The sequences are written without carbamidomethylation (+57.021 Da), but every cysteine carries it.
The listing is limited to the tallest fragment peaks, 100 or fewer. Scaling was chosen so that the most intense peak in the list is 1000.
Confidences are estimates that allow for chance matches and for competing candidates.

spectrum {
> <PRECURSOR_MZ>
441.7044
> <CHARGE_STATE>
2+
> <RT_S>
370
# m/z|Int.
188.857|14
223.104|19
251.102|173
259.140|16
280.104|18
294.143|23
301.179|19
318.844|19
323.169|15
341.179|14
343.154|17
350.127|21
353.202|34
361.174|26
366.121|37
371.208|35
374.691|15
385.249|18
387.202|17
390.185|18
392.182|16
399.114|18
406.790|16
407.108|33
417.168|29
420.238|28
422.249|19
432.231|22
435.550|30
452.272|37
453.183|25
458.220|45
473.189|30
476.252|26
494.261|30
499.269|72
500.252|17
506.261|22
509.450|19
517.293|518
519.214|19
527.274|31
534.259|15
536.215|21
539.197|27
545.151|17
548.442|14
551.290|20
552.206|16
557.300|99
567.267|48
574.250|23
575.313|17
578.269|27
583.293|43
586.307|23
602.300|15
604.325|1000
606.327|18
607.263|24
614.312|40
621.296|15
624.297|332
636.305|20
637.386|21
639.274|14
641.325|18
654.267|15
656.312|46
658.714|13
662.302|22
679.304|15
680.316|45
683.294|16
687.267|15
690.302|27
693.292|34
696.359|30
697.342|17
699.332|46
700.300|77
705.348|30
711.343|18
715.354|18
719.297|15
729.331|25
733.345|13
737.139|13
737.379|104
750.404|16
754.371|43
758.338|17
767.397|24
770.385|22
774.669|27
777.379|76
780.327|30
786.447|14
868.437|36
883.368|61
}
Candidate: DYSPTTAK [0.70]
Neutral mass: 881.394 Da
Marked peaks: 251.102 (a2), 420.238 (y4), 517.293 (y5), 604.325 (y6), 767.397 (y7)

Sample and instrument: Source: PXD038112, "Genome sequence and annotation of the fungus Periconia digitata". Species: Periconia digitata. Experimental condition: strain: Y3 (CNCM I-4278); material: mycelium. The digest was prepared with trypsin. Which instrument? timsTOF Pro.